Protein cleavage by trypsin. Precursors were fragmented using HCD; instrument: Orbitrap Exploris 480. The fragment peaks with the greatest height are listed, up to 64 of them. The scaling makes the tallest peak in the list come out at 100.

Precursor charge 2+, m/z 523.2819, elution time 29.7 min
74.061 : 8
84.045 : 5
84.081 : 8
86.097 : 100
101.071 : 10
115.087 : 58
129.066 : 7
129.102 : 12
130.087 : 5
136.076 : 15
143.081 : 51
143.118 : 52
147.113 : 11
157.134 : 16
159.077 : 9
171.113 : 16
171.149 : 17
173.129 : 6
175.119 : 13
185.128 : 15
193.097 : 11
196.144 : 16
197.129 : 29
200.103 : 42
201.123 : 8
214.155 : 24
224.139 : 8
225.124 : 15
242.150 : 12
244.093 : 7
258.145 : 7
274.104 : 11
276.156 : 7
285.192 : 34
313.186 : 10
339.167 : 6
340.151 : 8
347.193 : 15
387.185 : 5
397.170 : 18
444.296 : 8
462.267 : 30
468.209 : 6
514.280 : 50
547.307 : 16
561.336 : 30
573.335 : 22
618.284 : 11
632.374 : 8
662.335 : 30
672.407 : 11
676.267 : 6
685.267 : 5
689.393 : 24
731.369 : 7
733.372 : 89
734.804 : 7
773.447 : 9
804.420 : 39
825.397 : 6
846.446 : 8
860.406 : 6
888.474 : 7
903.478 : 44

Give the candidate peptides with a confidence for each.
  AAGIADSLAEK: 99%

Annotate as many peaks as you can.
147.113	y1
276.156	y2
347.193	y3
547.307	y5
662.335	y6
733.372	y7
903.478	y9
143.081	b2
200.103	b3
313.186	b4
129.102	y1-18
130.087	y1-17
258.145	y2-18
115.087	a2
285.192	a4
101.071	int(AG-28)
129.066	int(AG)
143.118	int(GI-28)
157.134	int(IA-28)
171.113	int(GI)
173.129	int(SL-28)
185.128	int(IA)
201.123	int(SL)
242.150	int(AGI)
387.185	int(IADS)
84.045	E-18 immonium
84.081	K-17 immonium
86.097	L/I immonium
Likely interfering peptide: TGDTVEGVIR (2+), giving b2 159.077, y1 175.119, b3 274.104, y4 444.296, y5 573.335, y6 672.407, y7 773.447, y8 888.474